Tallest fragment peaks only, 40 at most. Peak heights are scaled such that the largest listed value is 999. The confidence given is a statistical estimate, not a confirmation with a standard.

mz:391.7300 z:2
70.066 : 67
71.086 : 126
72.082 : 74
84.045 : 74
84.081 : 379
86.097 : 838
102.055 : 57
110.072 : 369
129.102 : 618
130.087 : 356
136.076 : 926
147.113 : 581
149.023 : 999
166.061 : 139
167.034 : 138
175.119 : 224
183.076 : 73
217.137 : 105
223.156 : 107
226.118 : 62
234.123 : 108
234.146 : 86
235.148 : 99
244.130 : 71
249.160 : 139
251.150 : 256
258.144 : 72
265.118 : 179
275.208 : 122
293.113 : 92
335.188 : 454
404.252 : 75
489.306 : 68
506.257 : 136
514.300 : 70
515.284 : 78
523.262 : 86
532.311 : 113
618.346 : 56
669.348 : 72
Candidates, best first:
* LHQSGIK (0.98)
Backbone bonds with an ion: 5 of 6
Measured neutral mass: 781.445 Da
Residues whose order the peaks leave open: S4-G5
Assignments:
147.113 → y1
404.252 → y4
532.311 → y5
335.188 → y6(2+)
251.150 → b2
523.262 → b5
129.102 → y1-H2O
130.087 → y1-NH3
514.300 → y5-H2O
515.284 → y5-NH3
258.144 → y5-NH3(2+)
223.156 → a2
84.045 → Imm-Q-NH3
84.081 → Imm-K-NH3
86.097 → Imm-L/I
110.072 → Imm-H

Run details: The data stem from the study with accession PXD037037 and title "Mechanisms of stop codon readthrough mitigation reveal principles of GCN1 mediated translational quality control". Species in the dataset: Caenorhabditis elegans and Homo sapiens. The peptides result from digestion with trypsin. The spectra come from Q Exactive HF, and fragmentation was by HCD.